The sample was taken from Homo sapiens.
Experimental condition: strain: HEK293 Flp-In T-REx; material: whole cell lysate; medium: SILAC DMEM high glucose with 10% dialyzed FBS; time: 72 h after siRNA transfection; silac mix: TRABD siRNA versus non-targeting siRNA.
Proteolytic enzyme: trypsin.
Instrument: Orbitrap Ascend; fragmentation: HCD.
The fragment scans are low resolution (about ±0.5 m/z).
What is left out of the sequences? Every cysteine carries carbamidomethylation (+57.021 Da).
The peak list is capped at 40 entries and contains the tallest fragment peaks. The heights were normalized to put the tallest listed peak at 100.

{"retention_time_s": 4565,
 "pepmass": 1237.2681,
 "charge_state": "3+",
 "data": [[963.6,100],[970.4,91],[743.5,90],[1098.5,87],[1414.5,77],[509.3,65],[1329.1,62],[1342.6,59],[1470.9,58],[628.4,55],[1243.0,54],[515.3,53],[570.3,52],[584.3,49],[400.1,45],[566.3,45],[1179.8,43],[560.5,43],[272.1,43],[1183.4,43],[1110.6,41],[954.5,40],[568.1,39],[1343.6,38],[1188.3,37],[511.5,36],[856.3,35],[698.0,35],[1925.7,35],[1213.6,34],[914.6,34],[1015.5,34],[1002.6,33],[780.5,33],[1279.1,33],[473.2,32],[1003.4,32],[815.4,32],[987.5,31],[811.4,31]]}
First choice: TLPYLVSNVIELLDVDPNDQEEDGANIDLDSQR[+10.0083]
Confidence in the match: 90%
Formula: C152[13C]6H251N37[15N]4O61; Calculated monoisotopic mass: 3708.7882 Da; Precursor error: -1.5 ppm; Intensity explained: 39%; Backbone bonds with an ion: 11 of 32; Protein's organism: Homo sapiens; Observed mass: 3708.782 Da
Annotated peaks:
400.1  y3
515.3  y4
628.4  y5
743.5  y6
856.3  y7
963.6  y17²⁺
970.4  y8
987.5  b9
1098.5  y10
1213.6  y11
1342.6  y12
1343.6  y12 isotope
1925.7  y17